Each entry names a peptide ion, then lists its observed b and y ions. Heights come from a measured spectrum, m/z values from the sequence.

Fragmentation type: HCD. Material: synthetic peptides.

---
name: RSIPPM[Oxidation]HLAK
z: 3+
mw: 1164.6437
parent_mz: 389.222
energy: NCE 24
mz_values: [147.113, 218.150, 227.642, 234.650, 244.140, 276.169, 331.234, 349.686, 356.694, 357.224, 405.221, 418.216, 454.277, 468.293, 474.758, 510.276, 551.330, 615.328, 698.365, 712.381, 809.434, 835.424]
intensity_values: [10, 7, 21, 5, 3, 12, 7, 4, 2, 100, 22, 15, 4, 20, 14, 15, 6, 10, 8, 33, 3, 2]
ann: ["y1", "y2", "b4²⁺", "y4²⁺", "b2", "b5²⁺", "y3", "b6²⁺", "y6²⁺", "b3", "y7²⁺", "b7²⁺", "b4", "y4", "b8²⁺", "b9²⁺", "b5", "y5", "b6", "y6", "y7", "b7"]

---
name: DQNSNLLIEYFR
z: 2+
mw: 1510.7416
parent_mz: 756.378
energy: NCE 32
mz_values: [175.119, 244.093, 322.187, 358.136, 485.251, 614.293, 727.377, 840.461, 953.545, 1067.588, 1154.620, 1268.663]
intensity_values: [38, 71, 19, 16, 29, 82, 87, 100, 51, 30, 42, 51]
ann: ["y1", "b2", "y2", "b3", "y3", "y4", "y5", "y6", "y7", "y8", "y9", "y10"]

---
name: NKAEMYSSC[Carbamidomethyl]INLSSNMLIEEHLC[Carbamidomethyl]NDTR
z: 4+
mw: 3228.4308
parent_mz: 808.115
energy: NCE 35
mz_values: [175.119, 243.145, 276.167, 314.182, 369.168, 412.684, 443.225, 458.209, 505.237, 522.730, 574.265, 587.251, 643.793, 665.267, 700.335, 737.329, 765.856, 778.351, 824.361, 866.393, 909.909, 915.410, 966.451, 1023.473, 1044.453, 1071.423, 1173.495, 1184.507, 1286.579, 1298.550, 1399.663, 1530.704]
intensity_values: [26, 15, 100, 8, 3, 5, 14, 4, 13, 3, 21, 9, 12, 26, 7, 19, 4, 29, 13, 7, 8, 34, 4, 3, 29, 10, 43, 3, 30, 4, 14, 3]
ann: ["y1", "b2", "y2", "b3", "b6²⁺", "b7²⁺", "b4", "y7²⁺", "y4", "y8²⁺", "b5", "y9²⁺", "y10²⁺", "y5", "y11²⁺", "b6", "y12²⁺", "y6", "b7", "y14²⁺", "y15²⁺", "y7", "y16²⁺", "y17²⁺", "y8", "b9", "y9", "b10", "y10", "b11", "y11", "y12"]